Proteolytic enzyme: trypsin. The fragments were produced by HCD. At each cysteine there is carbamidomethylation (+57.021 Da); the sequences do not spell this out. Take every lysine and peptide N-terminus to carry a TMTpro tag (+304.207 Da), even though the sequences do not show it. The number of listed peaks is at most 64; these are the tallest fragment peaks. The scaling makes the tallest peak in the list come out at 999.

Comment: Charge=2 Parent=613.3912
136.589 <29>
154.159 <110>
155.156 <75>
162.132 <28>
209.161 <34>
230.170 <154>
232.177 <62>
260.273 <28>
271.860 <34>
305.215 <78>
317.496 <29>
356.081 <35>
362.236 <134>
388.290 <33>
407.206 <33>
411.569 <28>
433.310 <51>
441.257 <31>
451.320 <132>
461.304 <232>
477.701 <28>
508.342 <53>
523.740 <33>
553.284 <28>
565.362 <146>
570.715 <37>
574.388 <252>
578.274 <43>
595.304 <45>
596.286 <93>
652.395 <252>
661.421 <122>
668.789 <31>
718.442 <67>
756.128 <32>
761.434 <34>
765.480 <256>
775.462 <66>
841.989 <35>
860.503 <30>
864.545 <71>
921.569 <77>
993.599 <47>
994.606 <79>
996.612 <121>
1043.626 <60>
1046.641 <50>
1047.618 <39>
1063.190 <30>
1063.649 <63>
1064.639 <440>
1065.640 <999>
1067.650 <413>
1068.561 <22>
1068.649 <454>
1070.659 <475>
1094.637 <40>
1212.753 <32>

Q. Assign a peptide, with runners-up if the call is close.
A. GVLSGGK
Match probability: 99%
Could also be: none in contention

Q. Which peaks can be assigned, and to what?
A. 305.215 -> cleaved tag | 362.236 -> b1 | 433.310 -> a2 | 451.320 -> y1 | 461.304 -> b2 | 508.342 -> y2 | 565.362 -> y3 | 574.388 -> b3 | 652.395 -> y4 | 661.421 -> b4 | 718.442 -> b5 | 765.480 -> y5 | 775.462 -> b6 | 864.545 -> y6

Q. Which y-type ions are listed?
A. y1, y2, y3, y4, y5 and y6.